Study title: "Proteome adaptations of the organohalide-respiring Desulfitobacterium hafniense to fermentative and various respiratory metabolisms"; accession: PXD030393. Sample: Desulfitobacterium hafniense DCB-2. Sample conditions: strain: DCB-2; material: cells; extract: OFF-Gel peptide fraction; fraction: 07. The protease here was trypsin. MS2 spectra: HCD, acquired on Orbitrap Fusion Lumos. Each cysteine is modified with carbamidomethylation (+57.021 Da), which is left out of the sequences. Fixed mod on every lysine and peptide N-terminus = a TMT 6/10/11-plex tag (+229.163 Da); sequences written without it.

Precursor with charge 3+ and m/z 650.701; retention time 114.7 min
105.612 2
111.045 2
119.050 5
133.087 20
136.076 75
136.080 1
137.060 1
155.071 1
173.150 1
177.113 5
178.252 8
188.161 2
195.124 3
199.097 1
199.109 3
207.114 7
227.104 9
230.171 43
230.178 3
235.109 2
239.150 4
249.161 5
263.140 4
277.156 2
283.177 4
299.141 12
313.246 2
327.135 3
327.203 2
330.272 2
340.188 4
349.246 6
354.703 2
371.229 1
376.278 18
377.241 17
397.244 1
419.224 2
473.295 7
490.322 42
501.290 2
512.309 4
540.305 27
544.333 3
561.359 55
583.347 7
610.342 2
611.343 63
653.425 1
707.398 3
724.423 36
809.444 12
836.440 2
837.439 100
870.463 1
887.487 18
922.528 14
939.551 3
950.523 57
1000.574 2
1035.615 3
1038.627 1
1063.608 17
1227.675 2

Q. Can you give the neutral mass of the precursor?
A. Using (m/z − 1.00728) × 3, the mass is 1949.081 Da.

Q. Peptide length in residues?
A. Residues: 12.

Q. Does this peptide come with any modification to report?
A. Nope.

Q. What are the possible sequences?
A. FYAPELLYYANK
Confidence: 99%

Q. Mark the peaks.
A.
376.278  y1
490.322  y2
561.359  y3
724.423  y4
887.487  y5
1000.574  y6
377.241  b1
540.305  b2
611.343  b3
837.439  b5
950.523  b6
1063.608  b7
473.295  y2-NH3
544.333  y3-NH3
707.398  y4-NH3
870.463  y5-NH3
349.246  a1
512.309  a2
583.347  a3
809.444  a5
922.528  a6
1035.615  a7
199.109  internal PE-CO
207.114  internal YA-CO
227.104  internal PE
235.109  internal YA
249.161  internal LY-CO
277.156  internal LY
299.141  internal YY-CO
327.135  internal YY
340.188  internal PEL
136.076  immonium Y
230.171  cleaved tag

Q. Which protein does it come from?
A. Albumin (ALB, P02769, Bos taurus), residues 172 to 183.

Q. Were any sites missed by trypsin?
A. None were missed.